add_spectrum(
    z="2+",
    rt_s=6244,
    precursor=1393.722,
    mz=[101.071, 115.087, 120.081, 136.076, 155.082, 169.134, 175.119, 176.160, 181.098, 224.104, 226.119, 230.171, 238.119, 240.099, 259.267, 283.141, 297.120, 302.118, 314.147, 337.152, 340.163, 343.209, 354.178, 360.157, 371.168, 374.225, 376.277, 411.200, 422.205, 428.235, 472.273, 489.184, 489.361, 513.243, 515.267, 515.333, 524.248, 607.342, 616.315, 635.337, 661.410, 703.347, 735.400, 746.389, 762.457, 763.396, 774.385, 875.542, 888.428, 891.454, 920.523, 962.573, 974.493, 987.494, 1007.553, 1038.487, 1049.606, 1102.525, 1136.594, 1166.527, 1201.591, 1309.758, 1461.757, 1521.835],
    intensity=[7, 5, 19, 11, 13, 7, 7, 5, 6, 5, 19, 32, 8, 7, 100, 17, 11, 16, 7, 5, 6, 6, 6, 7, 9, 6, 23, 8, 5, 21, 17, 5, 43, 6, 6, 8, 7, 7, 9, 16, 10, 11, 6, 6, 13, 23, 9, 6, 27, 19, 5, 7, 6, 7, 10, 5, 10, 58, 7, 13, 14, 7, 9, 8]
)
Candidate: [TMT6plex]-M[Oxidation]DSTSANVDVPDFLSSLTGDIK[TMT6plex] (high)
Modifications: a TMT 6/10/11-plex tag on the N-terminus, oxidation on M1 and a TMT 6/10/11-plex tag on K22 | Chemical formula: C114[13C]8H198N26[15N]2O43S | Calculated monoisotopic mass: 2785.4097 Da | Intensity explained: 43% | Bonds covered: 10 of 21 | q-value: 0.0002 | Protein match: Glutamyl-tRNA(Gln) amidotransferase subunit A (gatA, O06491) | Location: 236-257 | Taxon: Bacillus subtilis | Precursor neutral mass: 2785.429 Da
Fragment matches: y1+ = 376.28; y2+ = 489.36; y4+ = 661.41; y5+ = 762.46; y6+ = 875.54; y7+ = 962.57; y8+ = 1049.61; y10+ = 1309.76; y12+ = 1521.84; b9+ = 1166.53; b2-CH4SO+ = 428.24; b3-CH4SO+ = 515.27; b4-CH4SO+ = 616.32; b5-CH4SO+ = 703.35; b6-CH4SO+ = 774.39; b7-CH4SO+ = 888.43; b8-CH4SO+ = 987.49; b9-CH4SO+ = 1102.53; b10-CH4SO+ = 1201.59; immonium F = 120.08; cleaved tag = 230.17

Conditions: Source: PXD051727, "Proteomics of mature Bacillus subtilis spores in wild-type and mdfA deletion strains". Organism: Bacillus subtilis PY79. Recorded for this sample: strain: PY79; material: mature spores; extract: high pH reversed-phase peptide fraction; fraction: 4. Peptides were generated by digestion with trypsin. The experiment used Orbitrap Fusion as its mass spectrometer.